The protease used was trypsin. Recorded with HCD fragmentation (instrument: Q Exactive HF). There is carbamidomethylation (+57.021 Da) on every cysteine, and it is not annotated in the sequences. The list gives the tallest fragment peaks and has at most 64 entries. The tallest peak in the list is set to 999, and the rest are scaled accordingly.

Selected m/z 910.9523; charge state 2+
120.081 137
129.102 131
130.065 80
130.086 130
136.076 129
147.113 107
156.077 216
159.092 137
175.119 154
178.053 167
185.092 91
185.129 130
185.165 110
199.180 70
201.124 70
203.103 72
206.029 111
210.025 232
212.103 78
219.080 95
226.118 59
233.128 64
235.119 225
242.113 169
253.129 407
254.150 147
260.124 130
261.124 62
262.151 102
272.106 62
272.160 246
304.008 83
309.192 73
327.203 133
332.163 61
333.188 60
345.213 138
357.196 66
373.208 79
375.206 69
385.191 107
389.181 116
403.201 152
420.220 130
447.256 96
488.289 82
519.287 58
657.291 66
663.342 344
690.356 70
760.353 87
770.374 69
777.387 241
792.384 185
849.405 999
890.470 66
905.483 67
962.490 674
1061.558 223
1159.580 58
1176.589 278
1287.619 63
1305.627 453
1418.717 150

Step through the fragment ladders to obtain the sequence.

The precursor m/z of 910.9523 at charge 2+ translates to a neutral mass of 1819.890 Da.

Stepping through the y ions from the C-terminus, beginning from water plus a proton (19.018):
y1 175.119: +156.101 = R
y2 262.151: +87.032 = S
y3 333.188: +71.037 = A
y4 420.220: +87.032 = S
y5 519.287: +99.067 = V
y7 663.342: +144.055 = a gap that may be G + S (this step gives no order)
y8 792.384: +129.042 = E
y9 849.405: +57.021 = G
y10 962.490: +113.085 = L/I
y11 1061.558: +99.068 = V
y12 1176.589: +115.031 = D
y13 1305.627: +129.038 = E
y14 1418.717: +113.090 = L/I
Last y ion to MH+: 402.18 = a gap of unknown composition

b ions, from the N-terminus, starting at a proton (1.007):
b2 185.129: +184.122 = a gap that may be A + L/I (this step gives no order)
b3 272.160: +87.031 = S
b4 403.201: +131.041 = M
b? 760.353: +357.152 = a gap of unknown composition

Combined: <gap 184.122>SMLEDVLGE<gap 144.055>VSASR. These steps give only the mass of each gap. Each L may be isoleucine.

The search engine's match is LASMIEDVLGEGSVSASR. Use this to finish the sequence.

LA weighs 184.121, for the gap of 184.122.
GS weighs 144.053, for the gap of 144.055.
Peptide mass: 1819.899 Da (calculated).

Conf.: 99%
Fragment assignments: [(175.119, "y1"), (185.129, "b2"), (219.080, "int(SM)"), (254.150, "b3-H2O"), (262.151, "y2"), (272.160, "b3"), (332.163, "int(SMI)"), (333.188, "y3"), (375.206, "a4"), (385.191, "b4-H2O"), (403.201, "b4"), (420.220, "y4"), (519.287, "y5"), (663.342, "y7"), (760.353, "b7"), (792.384, "y8"), (849.405, "y9"), (962.490, "y10"), (1061.558, "y11"), (1176.589, "y12"), (1287.619, "y13-H2O"), (1305.627, "y13"), (1418.717, "y14")]